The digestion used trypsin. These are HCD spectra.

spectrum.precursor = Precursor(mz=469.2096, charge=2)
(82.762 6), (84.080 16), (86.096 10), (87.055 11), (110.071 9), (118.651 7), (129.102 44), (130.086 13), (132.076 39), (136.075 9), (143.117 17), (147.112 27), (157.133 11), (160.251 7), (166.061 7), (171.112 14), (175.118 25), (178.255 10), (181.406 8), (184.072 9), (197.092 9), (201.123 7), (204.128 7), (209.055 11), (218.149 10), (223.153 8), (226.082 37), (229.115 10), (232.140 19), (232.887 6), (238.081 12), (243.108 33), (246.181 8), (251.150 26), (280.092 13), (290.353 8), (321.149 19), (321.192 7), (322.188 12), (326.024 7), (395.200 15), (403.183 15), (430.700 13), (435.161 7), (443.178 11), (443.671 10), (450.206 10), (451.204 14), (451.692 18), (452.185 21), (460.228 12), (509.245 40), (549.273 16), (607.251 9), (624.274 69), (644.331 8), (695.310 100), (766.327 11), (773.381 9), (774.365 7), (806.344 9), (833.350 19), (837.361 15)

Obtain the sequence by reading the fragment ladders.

From precursor m/z 469.2096 and charge 2+, the neutral mass comes to 936.405 Da.

Start at 19.018 (water plus a proton) and follow the y series from the C-terminus:
y1 175.118: +156.100 = R
y2 232.140: +57.022 = G
y3 395.200: +163.060 = Y
y4 509.245: +114.045 = N
y5 624.274: +115.029 = D
y6 695.310: +71.036 = A
Step from the last y ion to MH+: 242.10 = a gap consistent with N + Q

Combined: <gap 242.10>ADNYGR. These steps give only the mass of each gap.

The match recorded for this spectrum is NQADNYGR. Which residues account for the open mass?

NQ accounts for the 242.10 gap (calc. 242.102).
The whole peptide comes to 936.405 Da, against 936.405 measured.

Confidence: almost certain, 99%
What each peak is:
87.055: a1
136.075: imm Y
175.118: y1
226.082: b2-NH3
232.140: y2
243.108: b2
395.200: y3
403.183: y7-H2O++
509.245: y4
607.251: y5-NH3
624.274: y5
695.310: y6
806.344: y7-NH3